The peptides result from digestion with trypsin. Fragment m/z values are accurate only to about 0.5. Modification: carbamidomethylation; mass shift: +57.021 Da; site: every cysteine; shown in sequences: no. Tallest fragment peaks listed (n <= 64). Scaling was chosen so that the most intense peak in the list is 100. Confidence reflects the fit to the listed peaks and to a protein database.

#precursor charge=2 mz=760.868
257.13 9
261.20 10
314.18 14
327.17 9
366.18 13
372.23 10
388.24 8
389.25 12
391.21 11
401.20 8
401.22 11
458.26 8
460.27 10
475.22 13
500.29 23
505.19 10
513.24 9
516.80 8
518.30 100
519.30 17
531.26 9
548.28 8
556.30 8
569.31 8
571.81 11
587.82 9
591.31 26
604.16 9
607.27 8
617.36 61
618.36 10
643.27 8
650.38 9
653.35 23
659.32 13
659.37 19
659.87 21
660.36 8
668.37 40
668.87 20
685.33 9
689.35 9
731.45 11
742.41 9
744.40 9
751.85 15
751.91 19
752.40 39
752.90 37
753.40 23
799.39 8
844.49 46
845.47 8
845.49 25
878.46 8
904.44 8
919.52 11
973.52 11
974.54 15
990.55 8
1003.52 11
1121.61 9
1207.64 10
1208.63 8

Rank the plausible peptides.
1. GQQSFENIVEQNK, confident

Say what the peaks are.
261.20 -> y2 | 314.18 -> b3 | 372.23 -> y3-NH3 | 389.25 -> y3 | 401.22 -> b4 | 500.29 -> y4-H2O | 518.30 -> y4 | 519.30 -> y4 M+1 | 531.26 -> b5-NH3 | 548.28 -> b5 | 617.36 -> y5 | 618.36 -> y5 M+1 | 659.32 -> b6-H2O | 668.37 -> y11++ | 751.91 -> precursor-H2O++ | 844.49 -> y7 | 845.47 -> y7 M+1 | 904.44 -> b8 | 973.52 -> y8 | 1003.52 -> b9 | 1207.64 -> y10 | 1208.63 -> y10 M+1

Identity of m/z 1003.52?
At m/z 1003.52: b9, corresponding to the first 9 residues (GQQSFENIV), charge 1+.

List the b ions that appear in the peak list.
b3, b4, b5, b8 and b9.